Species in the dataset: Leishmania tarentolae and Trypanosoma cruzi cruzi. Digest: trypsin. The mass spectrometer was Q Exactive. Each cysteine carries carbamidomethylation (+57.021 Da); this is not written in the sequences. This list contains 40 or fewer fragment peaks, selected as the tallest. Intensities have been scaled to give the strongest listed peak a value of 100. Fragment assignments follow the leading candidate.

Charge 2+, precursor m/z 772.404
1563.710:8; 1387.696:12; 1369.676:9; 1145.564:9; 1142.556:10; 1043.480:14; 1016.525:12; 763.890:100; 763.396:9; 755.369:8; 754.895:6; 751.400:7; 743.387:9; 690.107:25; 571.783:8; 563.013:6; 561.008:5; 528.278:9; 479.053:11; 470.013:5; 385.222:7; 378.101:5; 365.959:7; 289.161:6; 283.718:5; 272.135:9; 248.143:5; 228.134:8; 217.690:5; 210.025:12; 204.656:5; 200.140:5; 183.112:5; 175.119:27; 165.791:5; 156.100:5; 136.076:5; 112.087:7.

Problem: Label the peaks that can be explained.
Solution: 175.119: y1 | 289.161: y2 | 1016.525: y8 | 1145.564: y9 | 1387.696: y11 | 528.278: b4 | 1043.480: b8 | 1142.556: b9 | 571.783: b9^2+ | 1369.676: b11 | 272.135: y2-17 | 385.222: y3-17 | 763.396: prec-18^2+ | 763.890: prec-17^2+ | 200.140: internal LN-28 | 228.134: internal LN | 112.087: imm. R-17

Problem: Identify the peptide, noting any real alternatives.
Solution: RLEEQCLNVINR
Certainty: 99%

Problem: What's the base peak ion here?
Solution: The peak at m/z 763.890 belongs to prec-17^2+, i.e. the whole peptide after loss of ammonia.